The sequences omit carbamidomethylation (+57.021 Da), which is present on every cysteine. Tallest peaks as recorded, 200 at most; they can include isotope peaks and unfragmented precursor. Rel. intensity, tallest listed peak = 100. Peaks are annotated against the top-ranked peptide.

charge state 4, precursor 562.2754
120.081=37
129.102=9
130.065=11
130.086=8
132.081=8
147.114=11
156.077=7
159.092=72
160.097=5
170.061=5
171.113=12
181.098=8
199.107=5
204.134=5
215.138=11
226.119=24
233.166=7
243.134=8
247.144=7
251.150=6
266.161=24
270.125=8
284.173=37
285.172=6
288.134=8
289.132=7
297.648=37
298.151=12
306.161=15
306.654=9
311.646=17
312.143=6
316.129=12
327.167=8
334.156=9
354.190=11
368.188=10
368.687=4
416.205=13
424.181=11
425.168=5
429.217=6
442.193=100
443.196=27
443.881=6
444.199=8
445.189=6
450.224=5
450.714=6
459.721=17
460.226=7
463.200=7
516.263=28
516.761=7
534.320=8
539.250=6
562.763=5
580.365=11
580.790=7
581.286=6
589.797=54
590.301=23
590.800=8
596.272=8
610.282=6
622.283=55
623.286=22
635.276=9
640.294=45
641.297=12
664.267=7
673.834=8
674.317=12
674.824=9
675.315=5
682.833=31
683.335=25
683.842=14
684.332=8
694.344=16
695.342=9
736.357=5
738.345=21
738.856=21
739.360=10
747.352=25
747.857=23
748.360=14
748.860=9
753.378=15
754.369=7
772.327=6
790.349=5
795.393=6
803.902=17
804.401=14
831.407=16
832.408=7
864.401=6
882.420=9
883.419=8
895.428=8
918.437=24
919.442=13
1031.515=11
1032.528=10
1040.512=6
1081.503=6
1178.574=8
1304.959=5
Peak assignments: y1 = 147.114; y2 = 284.173; y4 = 534.320; y5 = 694.344; y6 = 831.407; y6++ = 416.205; y7 = 918.437; y7++ = 459.721; y8 = 1031.515; y8++ = 516.263; y9 = 1178.574; y9++ = 589.797; y10++ = 682.833; y11++ = 747.352; y12++ = 803.902; b2 = 226.119; b3 = 327.167; b4 = 442.193; b5 = 539.250; b6 = 640.294; b7 = 753.378; b8 = 882.420; y1-H2O = 129.102; y1-NH3 = 130.086; y2-H2O = 266.161; y7-H2O++ = 450.714; y9-H2O++ = 580.790; y10-H2O++ = 673.834; y11-H2O++ = 738.345; y11-NH3++ = 738.856; y12-NH3++ = 795.393; b4-H2O = 424.181; b4-NH3 = 425.168; b6-H2O = 622.283; b7-NH3 = 736.357; b8-H2O = 864.401; internal PT-CO = 171.113; internal PT-H2O = 181.098; internal PT = 199.107; internal TL = 215.138; internal LE = 243.134; internal HI = 251.150; internal EW-CO = 288.134; internal WF-CO = 306.161; internal EW = 316.129; internal WF = 334.156; internal EWF-H2O = 445.189; internal EWF = 463.200; imm F = 120.081; imm W = 159.092; imm W isotope = 160.097; b4 isotope = 443.196; b4 2nd isotope = 444.199; y7++ isotope = 460.226; y8++ isotope = 516.761; y9++ isotope = 590.301; y9++ 2nd isotope = 590.800; b6-H2O isotope = 623.286; b6 isotope = 641.297; y10++ isotope = 683.335; y10++ 2nd isotope = 683.842; y5 isotope = 695.342; y11-NH3++ isotope = 739.360; y11++ isotope = 747.857; y11++ 2nd isotope = 748.360; y11++ 3rd isotope = 748.860; y12++ isotope = 804.401; y6 isotope = 832.408; b8 isotope = 883.419; y7 isotope = 919.442
Putative IDs:
1. PQTDPTLEWFLSHCHIHK (high)
PTMs: only the fixed ones | Theoretical neutral mass: 2245.0739 Da | Share of listed intensity explained: 78% | Observed mass: 2245.072 Da | Order not fixed by the main ion series: P1-Q2, H15-I16

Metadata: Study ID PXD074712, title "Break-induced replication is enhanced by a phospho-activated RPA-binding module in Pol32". Organisms in this study: Escherichia coli and Saccharomyces cerevisiae. Digestion was done with trypsin. MS/MS on Orbitrap Exploris 480, fragmentation by HCD.